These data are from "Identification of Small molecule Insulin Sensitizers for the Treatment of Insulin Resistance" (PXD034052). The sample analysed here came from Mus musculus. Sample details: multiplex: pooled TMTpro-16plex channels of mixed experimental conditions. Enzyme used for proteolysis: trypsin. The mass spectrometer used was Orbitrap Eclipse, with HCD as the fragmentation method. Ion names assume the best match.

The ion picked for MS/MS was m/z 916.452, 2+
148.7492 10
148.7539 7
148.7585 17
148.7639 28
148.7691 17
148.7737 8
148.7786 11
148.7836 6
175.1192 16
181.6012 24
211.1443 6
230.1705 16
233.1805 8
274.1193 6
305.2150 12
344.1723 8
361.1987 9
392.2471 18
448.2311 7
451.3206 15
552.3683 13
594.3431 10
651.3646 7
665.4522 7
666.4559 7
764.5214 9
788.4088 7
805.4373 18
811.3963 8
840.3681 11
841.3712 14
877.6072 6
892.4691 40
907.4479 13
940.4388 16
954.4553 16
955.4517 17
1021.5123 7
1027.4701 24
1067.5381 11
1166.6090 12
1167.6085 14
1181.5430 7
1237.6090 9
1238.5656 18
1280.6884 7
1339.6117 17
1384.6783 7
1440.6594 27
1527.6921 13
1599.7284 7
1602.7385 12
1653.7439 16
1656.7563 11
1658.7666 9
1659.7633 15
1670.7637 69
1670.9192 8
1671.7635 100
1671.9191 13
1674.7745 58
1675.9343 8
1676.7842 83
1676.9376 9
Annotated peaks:
y1: 175.1192
y2: 361.1987
y3: 448.2311
y6: 805.4373
y7: 892.4691
y8: 1021.5123
y9: 1181.5430
y10: 1238.5656
y11: 1339.6117
y12: 1440.6594
b1: 392.2471
b3: 594.3431
b4: 651.3646
b5: 811.3963
b6: 940.4388
b7: 1027.4701
b9: 1237.6090
b10: 1384.6783
y2-NH3: 344.1723
y6-NH3: 788.4088
precursor-H2O++: 907.4479
intact tag: 305.2150
Candidates: {"[TMTpro]-STTGC[Carbamidomethyl]ESPLFSWR": "near certain"}
Intensity explained: 29%
Cleavage: one end was not made by the enzyme